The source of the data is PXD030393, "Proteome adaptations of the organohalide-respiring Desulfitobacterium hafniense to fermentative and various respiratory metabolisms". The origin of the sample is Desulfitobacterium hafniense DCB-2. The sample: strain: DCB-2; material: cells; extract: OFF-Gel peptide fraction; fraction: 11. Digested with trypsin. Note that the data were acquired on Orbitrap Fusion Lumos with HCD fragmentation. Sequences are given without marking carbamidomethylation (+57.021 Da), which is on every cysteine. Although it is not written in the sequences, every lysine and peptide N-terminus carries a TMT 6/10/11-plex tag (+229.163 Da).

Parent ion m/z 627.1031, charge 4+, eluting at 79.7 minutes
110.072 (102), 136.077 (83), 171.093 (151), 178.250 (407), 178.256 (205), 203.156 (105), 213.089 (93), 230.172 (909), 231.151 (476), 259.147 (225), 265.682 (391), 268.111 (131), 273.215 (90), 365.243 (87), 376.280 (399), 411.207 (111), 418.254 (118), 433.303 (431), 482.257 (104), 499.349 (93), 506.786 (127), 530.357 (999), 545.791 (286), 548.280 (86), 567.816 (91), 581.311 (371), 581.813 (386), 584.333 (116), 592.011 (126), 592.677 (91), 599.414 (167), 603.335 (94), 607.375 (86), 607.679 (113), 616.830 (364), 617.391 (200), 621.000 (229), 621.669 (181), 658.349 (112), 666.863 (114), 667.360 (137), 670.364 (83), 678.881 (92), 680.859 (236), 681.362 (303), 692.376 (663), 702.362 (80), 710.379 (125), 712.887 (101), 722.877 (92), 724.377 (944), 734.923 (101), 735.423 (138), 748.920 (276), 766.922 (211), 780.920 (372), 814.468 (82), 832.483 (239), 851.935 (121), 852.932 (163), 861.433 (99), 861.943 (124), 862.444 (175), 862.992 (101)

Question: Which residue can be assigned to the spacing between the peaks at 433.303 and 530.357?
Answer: Subtraction gives 97.054, which matches the residue mass of proline (P) (97.053).

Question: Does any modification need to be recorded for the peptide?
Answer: Yes. Modification(s): oxidation on M2.

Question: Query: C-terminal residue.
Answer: Lysine (K)

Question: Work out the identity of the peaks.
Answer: y1 (376.28), y2 (433.30), y3 (530.36), y3^2 (265.68), y4 (617.39), y7 (832.48), b4^2 (506.79), b6^2 (616.83), b7^2 (667.36), b8^2 (724.38), b9^2 (780.92), y7-18 (814.47), b7-18^2 (658.35), a1 (365.24), imm. Y (136.08), intact tag (230.17)

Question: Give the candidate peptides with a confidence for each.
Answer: YM[+15.9949]KDYGTNLIGGTSPGK
Chance of being right: 99%
Alternatives: none

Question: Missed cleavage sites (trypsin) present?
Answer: Yes: after K3 (1 in all).

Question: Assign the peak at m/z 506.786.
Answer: The ion b4^2 gives the peak at m/z 506.786; it corresponds to the first 4 residues (YMKD), charge 2+.

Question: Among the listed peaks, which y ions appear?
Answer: y1, y2, y3, y4 and y7.

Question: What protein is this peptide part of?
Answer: CoA-binding domain protein (Dhaf_3087, B8G049), residues 27 to 43.